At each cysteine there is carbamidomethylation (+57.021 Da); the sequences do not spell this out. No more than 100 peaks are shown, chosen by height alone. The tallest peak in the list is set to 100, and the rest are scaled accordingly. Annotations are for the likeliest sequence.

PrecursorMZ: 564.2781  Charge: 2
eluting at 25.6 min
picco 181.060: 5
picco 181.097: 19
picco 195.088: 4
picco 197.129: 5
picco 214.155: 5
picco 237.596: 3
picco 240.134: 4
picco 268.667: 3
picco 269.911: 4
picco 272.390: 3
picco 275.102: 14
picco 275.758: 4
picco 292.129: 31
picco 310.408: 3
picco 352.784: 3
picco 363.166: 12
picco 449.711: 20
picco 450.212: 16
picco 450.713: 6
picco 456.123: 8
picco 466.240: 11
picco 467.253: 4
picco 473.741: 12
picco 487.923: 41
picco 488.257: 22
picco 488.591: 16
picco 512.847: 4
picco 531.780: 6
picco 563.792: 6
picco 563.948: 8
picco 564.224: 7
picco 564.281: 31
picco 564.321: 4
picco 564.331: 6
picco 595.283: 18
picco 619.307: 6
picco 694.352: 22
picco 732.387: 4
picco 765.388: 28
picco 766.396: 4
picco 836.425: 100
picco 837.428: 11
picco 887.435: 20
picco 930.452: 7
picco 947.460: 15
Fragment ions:
- y3 +YQR, 466.240
- y4 +E, 595.283
- y5 +V, 694.352
- y6 +A, 765.388
- y7 +A, 836.425
- b2 +YQ, 292.129
- b3 +A, 363.166
- y8-NH3, 947.460
- y8-H2O^2, 473.741
- b2-NH3, 275.102
- prec^2, 564.281
- y6 iso1, 766.396
- y7 iso1, 837.428
Candidate: YQAAVEYQR (99%)
Modifications: none; Formula: C50H74N14O16; Calculated monoisotopic mass: 1126.5407 Da; Mass error: +0.8 ppm; Explained intensity: 52%; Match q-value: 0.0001; Species: Chaetomium thermophilum; Neutral mass: 1126.542 Da; Residues whose order the peaks leave open: Y1-Q2, Y7-R9

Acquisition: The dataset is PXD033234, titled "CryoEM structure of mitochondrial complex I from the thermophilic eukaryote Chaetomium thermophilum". The sample was obtained from Thermochaetoides thermophila. Experimental condition: material: purified mitochondrial complex I. The enzyme used for digestion was trypsin. Precursors were fragmented using HCD; instrument: Orbitrap Fusion Lumos.